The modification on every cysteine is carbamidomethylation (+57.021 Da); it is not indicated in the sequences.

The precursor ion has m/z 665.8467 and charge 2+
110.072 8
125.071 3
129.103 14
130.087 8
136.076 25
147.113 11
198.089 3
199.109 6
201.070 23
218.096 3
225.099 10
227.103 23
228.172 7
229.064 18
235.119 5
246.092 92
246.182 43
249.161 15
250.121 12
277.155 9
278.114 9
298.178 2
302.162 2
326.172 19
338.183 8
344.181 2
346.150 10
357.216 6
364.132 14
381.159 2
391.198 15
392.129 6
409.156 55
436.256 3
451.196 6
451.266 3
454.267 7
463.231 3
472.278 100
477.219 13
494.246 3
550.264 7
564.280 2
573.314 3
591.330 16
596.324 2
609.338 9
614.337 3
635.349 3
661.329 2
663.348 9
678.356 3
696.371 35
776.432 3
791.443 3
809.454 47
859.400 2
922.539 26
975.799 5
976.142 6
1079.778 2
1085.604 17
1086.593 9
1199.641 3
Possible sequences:
* MNYLLSHPEVK	0.99
Molecular formula: C60H95N15O17S | Theoretical neutral mass: 1329.6751 Da | Precursor mass error: +2.8 ppm | Share of listed intensity explained: 84% | Cleavages seen: 9 of 10 | From protein: Acyl-coenzyme A thioesterase 2, mitochondrial (ACOT2, P49753) | Location: 274-284 | Order not fixed by the main ion series: P8-E9
Ions assigned:
110.072 8 imm. H
125.071 3 unknown
129.103 14 y1-H2O
130.087 8 y1-NH3
136.076 25 imm. Y
147.113 11 y1
198.089 3 unknown
199.109 6 internal-PE-CO
201.070 23 unknown
218.096 3 a2
225.099 10 internal-SH
227.103 23 internal-PE
228.172 7 y2-H2O
229.064 18 b2-NH3
235.119 5 internal-HP
246.092 92 b2
246.182 43 y2
249.161 15 internal-YL-CO
250.121 12 internal-NY-CO
277.155 9 internal-YL
278.114 9 internal-NY
298.178 2 unknown
302.162 2 unknown
326.172 19 internal-PEV
338.183 8 internal-LSH
344.181 2 unknown
346.150 10 unknown
357.216 6 y3-H2O
364.132 14 unknown
381.159 2 a3
391.198 15 internal-NYL
392.129 6 b3-NH3
409.156 55 b3
436.256 3 unknown
451.196 6 internal-SHPE
451.266 3 internal-LLSH
454.267 7 y4-H2O
463.231 3 internal-HPEV
472.278 100 y4
477.219 13 unknown
494.246 3 unknown
550.264 7 unknown
564.280 2 unknown
573.314 3 unknown
591.330 16 y5-H2O
596.324 2 unknown
609.338 9 y5
614.337 3 unknown
635.349 3 unknown
661.329 2 unknown
663.348 9 unknown
678.356 3 y6-H2O
696.371 35 y6
776.432 3 unknown
791.443 3 y7-H2O
809.454 47 y7
859.400 2 unknown
922.539 26 y8
975.799 5 unknown
976.142 6 unknown
1079.778 2 unknown
1085.604 17 y9
1086.593 9 unknown
1199.641 3 y10

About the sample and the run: Sample organism: Homo sapiens. The experiment used HCD for fragmentation.